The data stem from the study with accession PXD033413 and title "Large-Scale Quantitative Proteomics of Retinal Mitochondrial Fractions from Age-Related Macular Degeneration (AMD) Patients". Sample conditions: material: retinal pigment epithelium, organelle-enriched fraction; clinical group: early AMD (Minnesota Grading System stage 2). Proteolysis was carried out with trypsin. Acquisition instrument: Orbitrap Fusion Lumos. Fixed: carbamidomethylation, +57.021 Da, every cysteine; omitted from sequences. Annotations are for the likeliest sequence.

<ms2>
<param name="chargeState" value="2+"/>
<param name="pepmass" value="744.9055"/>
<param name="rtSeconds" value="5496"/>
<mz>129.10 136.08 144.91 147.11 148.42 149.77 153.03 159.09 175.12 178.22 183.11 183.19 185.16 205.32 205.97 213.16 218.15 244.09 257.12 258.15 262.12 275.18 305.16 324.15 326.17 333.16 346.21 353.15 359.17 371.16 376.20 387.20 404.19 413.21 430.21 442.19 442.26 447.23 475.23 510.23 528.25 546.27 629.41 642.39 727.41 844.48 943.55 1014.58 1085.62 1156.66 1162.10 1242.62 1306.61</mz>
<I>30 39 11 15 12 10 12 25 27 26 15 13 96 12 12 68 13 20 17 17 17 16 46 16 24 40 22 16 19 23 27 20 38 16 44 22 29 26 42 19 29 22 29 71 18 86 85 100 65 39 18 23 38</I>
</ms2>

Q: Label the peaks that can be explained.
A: y1-H2O at 129.10 | y1 at 147.11 | y2 at 218.15 | a4 at 305.16 | int. PLD at 326.17 | b4 at 333.16 | a5 at 376.20 | b5 at 404.19 | a6 at 447.23 | b6 at 475.23 | b7-H2O at 528.25 | b7 at 546.27 | y6 at 642.39 | y8 at 844.48 | y9 at 943.55 | y10 at 1014.58 | y11 at 1085.62 | y12 at 1156.66

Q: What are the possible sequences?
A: AGGFAAAVTTPLDVAK
Confidence in the match: firm
Lower-ranked matches: nothing close

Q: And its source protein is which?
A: Mitochondrial S-adenosylmethionine carrier protein (SLC25A26, Q70HW3), residues 189 to 204.

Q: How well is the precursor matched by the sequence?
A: -1.3 ppm, based on a calculated m/z of 744.9065.

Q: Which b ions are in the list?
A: b4, b5, b6 and b7.